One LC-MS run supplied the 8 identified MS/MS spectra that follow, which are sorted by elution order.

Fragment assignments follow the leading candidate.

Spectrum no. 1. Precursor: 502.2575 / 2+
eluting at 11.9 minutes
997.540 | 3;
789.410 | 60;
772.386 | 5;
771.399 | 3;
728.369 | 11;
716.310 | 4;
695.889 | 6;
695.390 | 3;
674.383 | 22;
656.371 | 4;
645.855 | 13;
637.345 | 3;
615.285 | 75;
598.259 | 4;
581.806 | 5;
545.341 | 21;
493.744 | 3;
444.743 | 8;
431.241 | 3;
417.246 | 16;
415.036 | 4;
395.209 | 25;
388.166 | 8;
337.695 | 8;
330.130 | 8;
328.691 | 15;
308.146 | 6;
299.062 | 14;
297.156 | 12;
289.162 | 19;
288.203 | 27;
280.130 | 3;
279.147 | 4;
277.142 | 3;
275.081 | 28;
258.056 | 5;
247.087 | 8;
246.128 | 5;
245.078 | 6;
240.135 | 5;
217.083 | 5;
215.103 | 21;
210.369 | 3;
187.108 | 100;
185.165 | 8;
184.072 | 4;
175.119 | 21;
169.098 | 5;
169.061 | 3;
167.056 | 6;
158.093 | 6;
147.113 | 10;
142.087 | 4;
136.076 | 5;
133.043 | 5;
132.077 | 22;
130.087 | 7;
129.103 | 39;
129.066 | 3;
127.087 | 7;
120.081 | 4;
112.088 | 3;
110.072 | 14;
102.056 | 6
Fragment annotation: 175.119 = y1; 288.203 = y2; 417.246 = y3; 545.341 = y4; 674.383 = y5; 337.695 = y5²⁺; 789.410 = y6; 395.209 = y6²⁺; 444.743 = y7²⁺; 215.103 = b2; 330.130 = b3; 716.310 = b6; 158.093 = y1-NH3; 656.371 = y5-H2O; 328.691 = y5-H2O²⁺; 771.399 = y6-H2O; 772.386 = y6-NH3; 187.108 = a2; 493.744 = parent-NH3²⁺; 217.083 = internal DE-CO; 245.078 = internal DE; 102.056 = imm(E); 112.088 = imm(R-NH3)
Ranked matches:
- DVDEKEIR | near certain
Precursor error: +2.2 ppm
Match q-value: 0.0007
Residues whose order the peaks leave open: none

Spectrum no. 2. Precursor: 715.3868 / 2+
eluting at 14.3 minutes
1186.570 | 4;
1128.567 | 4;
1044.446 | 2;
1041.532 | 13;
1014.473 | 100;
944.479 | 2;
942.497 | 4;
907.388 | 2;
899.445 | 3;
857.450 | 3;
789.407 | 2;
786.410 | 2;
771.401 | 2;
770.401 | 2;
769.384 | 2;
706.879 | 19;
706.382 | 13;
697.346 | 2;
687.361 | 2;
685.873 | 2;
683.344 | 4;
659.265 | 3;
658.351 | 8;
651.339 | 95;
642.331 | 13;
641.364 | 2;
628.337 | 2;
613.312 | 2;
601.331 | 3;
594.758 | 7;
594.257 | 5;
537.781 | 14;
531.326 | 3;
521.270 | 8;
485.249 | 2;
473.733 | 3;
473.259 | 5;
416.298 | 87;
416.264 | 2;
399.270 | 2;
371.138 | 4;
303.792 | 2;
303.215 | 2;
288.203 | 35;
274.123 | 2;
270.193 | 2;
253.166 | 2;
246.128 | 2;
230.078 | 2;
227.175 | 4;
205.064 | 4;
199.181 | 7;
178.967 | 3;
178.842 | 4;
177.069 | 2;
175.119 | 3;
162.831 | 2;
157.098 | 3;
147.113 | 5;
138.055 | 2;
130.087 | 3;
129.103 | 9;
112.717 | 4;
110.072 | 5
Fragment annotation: 147.113 = y1; 303.215 = y2; 416.298 = y3; 531.326 = y4; 789.407 = y6; 473.259 = y7²⁺; 537.781 = y8²⁺; 227.175 = b2; 641.364 = b5; 770.401 = b6; 899.445 = b7; 1014.473 = b8; 642.331 = b10²⁺; 129.103 = y1-H2O; 130.087 = y1-NH3; 399.270 = y3-NH3; 771.401 = y6-H2O; 1186.570 = y9-NH3; 199.181 = a2; 706.382 = parent-H2O²⁺; 706.879 = parent-NH3²⁺; 270.193 = internal LR
Ranked matches:
- IIEEREEDLRK | near certain
Precursor error: +1.3 ppm
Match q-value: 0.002
Residues whose order the peaks leave open: none

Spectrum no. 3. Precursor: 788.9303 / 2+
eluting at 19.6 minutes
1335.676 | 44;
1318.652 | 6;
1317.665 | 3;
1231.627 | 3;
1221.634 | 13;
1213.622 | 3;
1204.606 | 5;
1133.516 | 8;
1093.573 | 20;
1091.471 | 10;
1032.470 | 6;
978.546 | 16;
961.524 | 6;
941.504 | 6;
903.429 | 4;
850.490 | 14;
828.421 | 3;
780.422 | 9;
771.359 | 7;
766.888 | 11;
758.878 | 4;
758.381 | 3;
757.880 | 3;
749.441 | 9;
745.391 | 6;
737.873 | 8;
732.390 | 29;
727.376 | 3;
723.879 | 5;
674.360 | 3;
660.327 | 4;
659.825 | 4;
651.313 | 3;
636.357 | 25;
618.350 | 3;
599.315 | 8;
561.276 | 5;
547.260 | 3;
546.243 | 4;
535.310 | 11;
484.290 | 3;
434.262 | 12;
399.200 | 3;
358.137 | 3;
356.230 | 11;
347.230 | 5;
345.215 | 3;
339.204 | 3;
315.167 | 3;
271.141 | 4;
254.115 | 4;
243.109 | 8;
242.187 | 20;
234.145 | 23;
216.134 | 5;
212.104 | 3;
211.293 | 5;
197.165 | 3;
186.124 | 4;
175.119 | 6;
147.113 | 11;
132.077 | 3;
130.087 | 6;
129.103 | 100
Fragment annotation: 147.113 = y1; 234.145 = y2; 347.230 = y3; 434.262 = y4; 535.310 = y5; 636.357 = y6; 749.441 = y7; 850.490 = y8; 978.546 = y9; 1093.573 = y10; 1221.634 = y11; 1335.676 = y12; 732.390 = y13²⁺; 242.187 = b2; 356.230 = b3; 484.290 = b4; 599.315 = b5; 727.376 = b6; 828.421 = b7; 941.504 = b8; 129.103 = y1-H2O; 130.087 = y1-NH3; 216.134 = y2-H2O; 618.350 = y6-H2O; 961.524 = y9-NH3; 1204.606 = y11-NH3; 1317.665 = y12-H2O; 1318.652 = y12-NH3; 659.825 = y12-NH3²⁺; 723.879 = y13-NH3²⁺; 339.204 = b3-NH3; 780.422 = parent-NH3²⁺; 243.109 = internal NQ; 358.137 = internal NQD; 660.327 = y12-NH3²⁺ isotope
Ranked matches:
- IKNQDQTITTSLSK | near certain
Precursor error: -0.5 ppm
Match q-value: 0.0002
Residues whose order the peaks leave open: none

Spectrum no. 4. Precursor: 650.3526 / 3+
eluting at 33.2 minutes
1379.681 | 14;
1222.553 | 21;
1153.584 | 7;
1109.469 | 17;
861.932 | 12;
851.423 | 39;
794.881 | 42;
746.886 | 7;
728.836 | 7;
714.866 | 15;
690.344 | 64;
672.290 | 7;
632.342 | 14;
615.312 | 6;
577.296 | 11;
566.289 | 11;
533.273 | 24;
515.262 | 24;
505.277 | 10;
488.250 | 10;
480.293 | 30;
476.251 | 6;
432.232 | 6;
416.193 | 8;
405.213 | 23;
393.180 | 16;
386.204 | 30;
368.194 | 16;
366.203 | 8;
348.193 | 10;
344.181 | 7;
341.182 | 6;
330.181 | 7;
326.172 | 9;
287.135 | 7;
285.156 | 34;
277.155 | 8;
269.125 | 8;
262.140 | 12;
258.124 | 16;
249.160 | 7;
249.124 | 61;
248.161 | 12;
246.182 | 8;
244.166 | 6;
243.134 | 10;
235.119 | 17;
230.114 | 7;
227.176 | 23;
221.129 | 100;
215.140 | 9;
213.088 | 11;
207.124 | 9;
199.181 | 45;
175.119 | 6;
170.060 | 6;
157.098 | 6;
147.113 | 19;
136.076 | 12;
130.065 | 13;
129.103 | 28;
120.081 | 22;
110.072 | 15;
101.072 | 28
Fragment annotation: 147.113 = y1; 248.161 = y2; 1153.584 = y10; 577.296 = y10²⁺; 1379.681 = y12; 690.344 = y12²⁺; 746.886 = y13²⁺; 861.932 = y15²⁺; 227.176 = b2; 129.103 = y1-H2O; 199.181 = a2; 326.172 = internal LET-H2O; 344.181 = internal LET; 110.072 = imm(H)
Ranked matches:
- ILETLPEGPEHDKLETK | very likely
Precursor error: +10.6 ppm
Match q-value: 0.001
Residues whose order the peaks leave open: E3-T4, P6-E7, G8-E15

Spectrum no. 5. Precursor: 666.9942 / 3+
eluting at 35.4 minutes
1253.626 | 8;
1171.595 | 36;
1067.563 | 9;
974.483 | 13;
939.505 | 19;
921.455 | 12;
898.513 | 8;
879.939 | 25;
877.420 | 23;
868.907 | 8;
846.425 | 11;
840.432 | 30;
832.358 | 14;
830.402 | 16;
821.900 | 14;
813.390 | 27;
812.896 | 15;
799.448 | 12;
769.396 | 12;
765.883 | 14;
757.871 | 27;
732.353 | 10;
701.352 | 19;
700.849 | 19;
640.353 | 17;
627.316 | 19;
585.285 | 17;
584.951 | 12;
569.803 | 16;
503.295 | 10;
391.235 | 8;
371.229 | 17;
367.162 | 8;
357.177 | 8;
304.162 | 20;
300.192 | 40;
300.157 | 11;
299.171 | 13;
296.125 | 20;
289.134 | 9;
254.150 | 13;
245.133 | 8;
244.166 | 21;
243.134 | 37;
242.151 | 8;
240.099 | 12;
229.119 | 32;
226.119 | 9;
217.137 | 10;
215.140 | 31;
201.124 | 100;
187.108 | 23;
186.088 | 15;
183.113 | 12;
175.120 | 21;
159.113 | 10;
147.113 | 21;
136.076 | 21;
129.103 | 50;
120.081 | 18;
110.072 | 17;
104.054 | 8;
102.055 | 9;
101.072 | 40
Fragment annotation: 147.113 = y1; 503.295 = y4; 640.353 = y5; 769.396 = y6; 840.432 = y7; 939.505 = y8; 1067.563 = y9; 569.803 = y10²⁺; 1253.626 = y11; 627.316 = y11²⁺; 700.849 = y12²⁺; 757.871 = y13²⁺; 821.900 = y14²⁺; 229.119 = b2; 357.177 = b3; 129.103 = y1-H2O; 812.896 = y14-H2O²⁺; 813.390 = y14-NH3²⁺; 877.420 = y15-NH3²⁺; 201.124 = a2; 299.171 = internal AQV; 300.157 = internal VAE; 101.072 = imm(Q); 102.055 = imm(E); 110.072 = imm(H); 120.081 = imm(F); 701.352 = y12²⁺ isotope
Ranked matches:
- DLQQNFDAQVAEHAERK | near certain
Precursor error: +2.6 ppm
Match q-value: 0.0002
Residues whose order the peaks leave open: D1-L2, A14-R16

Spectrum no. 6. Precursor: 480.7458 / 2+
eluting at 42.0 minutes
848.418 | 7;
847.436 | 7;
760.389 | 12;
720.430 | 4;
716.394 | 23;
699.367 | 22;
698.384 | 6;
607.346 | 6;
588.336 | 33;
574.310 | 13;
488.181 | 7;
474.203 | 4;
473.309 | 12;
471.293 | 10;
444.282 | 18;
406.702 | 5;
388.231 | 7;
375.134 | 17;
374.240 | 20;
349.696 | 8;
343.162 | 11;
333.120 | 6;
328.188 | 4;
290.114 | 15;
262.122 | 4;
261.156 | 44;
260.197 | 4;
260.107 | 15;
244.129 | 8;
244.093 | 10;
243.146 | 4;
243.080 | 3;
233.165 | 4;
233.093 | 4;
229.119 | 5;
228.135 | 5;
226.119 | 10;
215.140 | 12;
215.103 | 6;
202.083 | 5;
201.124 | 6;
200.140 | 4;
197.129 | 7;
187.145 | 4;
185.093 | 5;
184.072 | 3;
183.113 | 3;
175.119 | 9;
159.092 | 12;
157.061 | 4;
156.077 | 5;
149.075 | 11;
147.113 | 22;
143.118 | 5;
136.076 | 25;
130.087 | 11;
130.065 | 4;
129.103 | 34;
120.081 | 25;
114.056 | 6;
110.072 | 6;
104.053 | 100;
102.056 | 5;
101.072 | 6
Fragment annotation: 147.113 = y1; 261.156 = y2; 374.240 = y3; 473.309 = y4; 588.336 = y5; 716.394 = y6; 847.436 = y7; 114.056 = b1; 488.181 = b4; 129.103 = y1-H2O; 130.087 = y1-NH3; 243.146 = y2-H2O; 244.129 = y2-NH3; 698.384 = y6-H2O; 699.367 = y6-NH3; 349.696 = y6-H2O²⁺; 200.140 = internal IN-CO; 215.103 = internal DV; 228.135 = internal IN; 244.093 = internal QD; 260.107 = internal MQ; 328.188 = internal DVI; 343.162 = internal QDV; 375.134 = internal MQD; 474.203 = internal MQDV; 101.072 = imm(Q); 104.053 = imm(M)
Ranked matches:
- [+42.0106]-AMQDVINK | near certain
Precursor error: +2.5 ppm
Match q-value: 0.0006
Residues whose order the peaks leave open: none

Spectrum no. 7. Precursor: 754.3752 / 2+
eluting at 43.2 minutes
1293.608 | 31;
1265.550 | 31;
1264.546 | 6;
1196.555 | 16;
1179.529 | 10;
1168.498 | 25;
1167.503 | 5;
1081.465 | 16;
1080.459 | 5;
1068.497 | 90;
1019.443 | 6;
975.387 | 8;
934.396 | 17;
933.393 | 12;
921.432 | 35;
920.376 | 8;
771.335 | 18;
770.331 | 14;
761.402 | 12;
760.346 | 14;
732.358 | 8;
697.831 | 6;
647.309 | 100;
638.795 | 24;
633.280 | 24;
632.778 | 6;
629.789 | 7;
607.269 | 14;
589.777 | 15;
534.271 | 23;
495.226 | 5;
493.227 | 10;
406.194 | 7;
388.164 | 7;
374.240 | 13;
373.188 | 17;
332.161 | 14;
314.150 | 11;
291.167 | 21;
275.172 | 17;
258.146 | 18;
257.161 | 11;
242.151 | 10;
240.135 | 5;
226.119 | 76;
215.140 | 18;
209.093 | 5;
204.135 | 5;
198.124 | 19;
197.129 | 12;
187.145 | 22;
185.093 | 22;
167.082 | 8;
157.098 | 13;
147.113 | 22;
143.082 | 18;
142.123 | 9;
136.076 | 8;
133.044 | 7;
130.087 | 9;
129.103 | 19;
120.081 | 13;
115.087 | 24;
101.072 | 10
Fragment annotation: 147.113 = y1; 275.172 = y2; 374.240 = y3; 534.271 = y4; 761.402 = y6; 921.432 = y7; 1068.497 = y8; 1196.555 = y9; 1293.608 = y10; 647.309 = y10²⁺; 697.831 = y11²⁺; 215.140 = b2; 129.103 = y1-H2O; 130.087 = y1-NH3; 257.161 = y2-H2O; 258.146 = y2-NH3; 1179.529 = y9-NH3; 638.795 = y10-NH3²⁺; 197.129 = b2-H2O; 187.145 = a2; 198.124 = internal PQ-CO; 226.119 = internal PQ; 373.188 = internal PQF; 388.164 = internal C[+57.0215]NL; 760.346 = internal PQFC[+57.0215]NL; 101.072 = imm(Q); 120.081 = imm(F); 133.044 = imm(C(cam))
Ranked matches:
- LTPQFC[+57.0215]NLC[+57.0215]VQK | near certain
Precursor error: +2.3 ppm
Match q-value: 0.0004
Residues whose order the peaks leave open: N7-L8

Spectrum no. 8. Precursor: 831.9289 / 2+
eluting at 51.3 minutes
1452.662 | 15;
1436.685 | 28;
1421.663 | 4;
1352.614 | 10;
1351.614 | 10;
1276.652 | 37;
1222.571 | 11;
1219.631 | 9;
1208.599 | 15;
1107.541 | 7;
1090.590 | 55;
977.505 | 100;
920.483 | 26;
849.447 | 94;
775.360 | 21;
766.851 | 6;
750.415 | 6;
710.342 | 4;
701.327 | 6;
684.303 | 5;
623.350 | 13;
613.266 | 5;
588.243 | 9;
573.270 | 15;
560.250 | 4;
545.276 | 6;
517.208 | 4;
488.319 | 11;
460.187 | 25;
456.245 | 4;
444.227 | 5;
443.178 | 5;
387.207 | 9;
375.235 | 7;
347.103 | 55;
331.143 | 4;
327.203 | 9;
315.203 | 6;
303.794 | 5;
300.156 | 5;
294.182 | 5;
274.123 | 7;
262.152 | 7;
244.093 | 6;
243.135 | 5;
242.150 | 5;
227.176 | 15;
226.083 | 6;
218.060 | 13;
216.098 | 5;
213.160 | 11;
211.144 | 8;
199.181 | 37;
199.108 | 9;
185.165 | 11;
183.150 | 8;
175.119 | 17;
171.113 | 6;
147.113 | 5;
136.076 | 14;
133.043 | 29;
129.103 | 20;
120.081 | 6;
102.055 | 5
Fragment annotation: 175.119 = y1; 623.350 = y5; 849.447 = y7; 920.483 = y8; 977.505 = y9; 1090.590 = y10; 1219.631 = y11; 1276.652 = y12; 1436.685 = y13; 227.176 = b2; 387.207 = b3; 444.227 = b4; 573.270 = b5; 199.181 = a2; 545.276 = a5; 171.113 = internal LG; 218.060 = internal C[+57.0215]G; 242.150 = internal LGA; 243.135 = internal EL; 274.123 = internal IC[+57.0215]; 300.156 = internal GEL; 331.143 = internal IC[+57.0215]G; 347.103 = internal C[+57.0215]GE; 460.187 = internal IC[+57.0215]GE; 102.055 = imm(E); 133.043 = imm(C(cam)); 136.076 = imm(Y)
Ranked matches:
- IIC[+57.0215]GELGAPESYVVR | near certain
Precursor error: -0.9 ppm
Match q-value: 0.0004
Residues whose order the peaks leave open: P9-E10, S11-V14

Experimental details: In terms of species, the sample is from Actinia fragacea. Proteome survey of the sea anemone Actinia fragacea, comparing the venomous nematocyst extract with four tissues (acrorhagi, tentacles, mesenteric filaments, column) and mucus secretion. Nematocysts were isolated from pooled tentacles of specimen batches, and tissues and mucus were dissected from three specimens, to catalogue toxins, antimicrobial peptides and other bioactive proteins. Sample conditions: extract: SDT buffer protein extract, trypsin digest. The protein sample was treated with trypsin for digestion. Setup: Q Exactive HF, HCD.